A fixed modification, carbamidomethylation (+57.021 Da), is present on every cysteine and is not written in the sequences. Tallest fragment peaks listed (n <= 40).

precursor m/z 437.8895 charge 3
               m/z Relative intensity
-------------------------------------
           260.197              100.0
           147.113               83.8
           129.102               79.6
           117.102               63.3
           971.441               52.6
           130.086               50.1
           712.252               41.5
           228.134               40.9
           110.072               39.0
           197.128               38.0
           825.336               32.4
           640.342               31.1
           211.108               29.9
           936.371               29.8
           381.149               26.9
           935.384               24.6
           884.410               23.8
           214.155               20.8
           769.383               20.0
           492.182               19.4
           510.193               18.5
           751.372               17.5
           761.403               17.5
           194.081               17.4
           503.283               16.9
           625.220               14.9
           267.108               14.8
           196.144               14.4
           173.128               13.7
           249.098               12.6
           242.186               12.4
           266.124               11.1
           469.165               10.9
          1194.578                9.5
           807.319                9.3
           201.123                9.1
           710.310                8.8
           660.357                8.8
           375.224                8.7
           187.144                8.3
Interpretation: VQLSDEHQDLK [high]
Formula: C55H90N16O21 | Precursor mass error: +0.0 ppm | Share of listed intensity explained: 67% | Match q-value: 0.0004 | From protein: Bis(5'-nucleosyl)-tetraphosphatase [asymmetrical] (LOC118265946, A0A2H1WF52)
Peak identities: 147.113 -> y1+ +K, 260.197 -> y2+ +L, 375.224 -> y3+ +D, 503.283 -> y4+ +Q, 640.342 -> y5+ +H, 769.383 -> y6+ +E, 884.410 -> y7+ +D, 971.441 -> y8+ +S, 228.134 -> b2+ +VQ, 129.102 -> y1-H2O+, 130.086 -> y1-NH3+, 242.186 -> y2-H2O+, 751.372 -> y6-H2O+, 1194.578 -> y10-H2O+, 211.108 -> b2-NH3+, 173.128 -> internal LS-CO, 201.123 -> internal LS, 249.098 -> internal EH-H2O, 266.124 -> internal HQ, 267.108 -> internal EH, 381.149 -> internal HQD, 469.165 -> internal SDEH, 510.193 -> internal DEHQ, 110.072 -> immonium H

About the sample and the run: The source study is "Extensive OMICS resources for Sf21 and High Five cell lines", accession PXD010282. Species in the dataset: Spodoptera frugiperda and Trichoplusia ni. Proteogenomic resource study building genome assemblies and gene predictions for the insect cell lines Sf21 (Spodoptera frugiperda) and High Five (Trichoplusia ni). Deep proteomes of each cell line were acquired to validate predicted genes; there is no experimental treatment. The sample: strain: Sf21; material: cells; extract: tryptic peptides, high pH reversed-phase prefractionated; method: MaxQuant Andromeda peak list, HCD FTMS. The protein sample was treated with trypsin for digestion. Fragment m/z values are singly charged equivalents where a charge could be assigned, and as recorded otherwise.